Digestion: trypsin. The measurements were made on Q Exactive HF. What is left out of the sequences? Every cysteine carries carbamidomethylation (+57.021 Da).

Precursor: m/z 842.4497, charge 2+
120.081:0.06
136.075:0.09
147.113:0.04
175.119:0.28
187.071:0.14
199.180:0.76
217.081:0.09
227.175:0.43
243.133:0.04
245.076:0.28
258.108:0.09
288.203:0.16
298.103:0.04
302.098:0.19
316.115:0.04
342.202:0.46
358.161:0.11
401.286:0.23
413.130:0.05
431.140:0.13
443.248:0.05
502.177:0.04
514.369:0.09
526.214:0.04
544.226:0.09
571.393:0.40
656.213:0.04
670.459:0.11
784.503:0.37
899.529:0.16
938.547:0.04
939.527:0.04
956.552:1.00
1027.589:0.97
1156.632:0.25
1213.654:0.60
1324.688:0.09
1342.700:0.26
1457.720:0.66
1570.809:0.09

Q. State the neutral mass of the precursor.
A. Subtract 1.00728 from the m/z and multiply the result by 2: 1682.885 Da.

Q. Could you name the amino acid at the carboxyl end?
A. Arginine, symbol R.

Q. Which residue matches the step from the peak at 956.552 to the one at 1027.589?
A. Observed difference: 71.037. Matching residue: alanine (A). Residue mass: 71.037.

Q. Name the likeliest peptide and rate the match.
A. ILDEGQ(+0.98)AGDNVGLLLR (prob. 99%)

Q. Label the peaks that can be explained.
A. 175.119 y1, 288.203 y2, 401.286 y3, 514.369 y4, 571.393 y5, 670.459 y6, 784.503 y7, 899.529 y8, 956.552 y9, 1027.589 y10, 1156.632 y11, 1213.654 y12, 1342.700 y13, 1457.720 y14, 1570.809 y15, 227.175 b2, 342.202 b3, 938.547 y9-H2O, 939.527 y9-NH3, 1324.688 y13-H2O, 199.180 a2, 187.071 internal EG, 217.081 internal DE-CO, 245.076 internal DE, 258.108 internal GQ(+0.98)A, 298.103 internal EGQ(+0.98)-H2O, 302.098 internal DEG, 316.115 internal EGQ(+0.98), 358.161 internal LDE, 431.140 internal DEGQ(+0.98)

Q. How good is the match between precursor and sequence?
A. Using the theoretical m/z of 842.4492, one obtains an error of +0.6 ppm.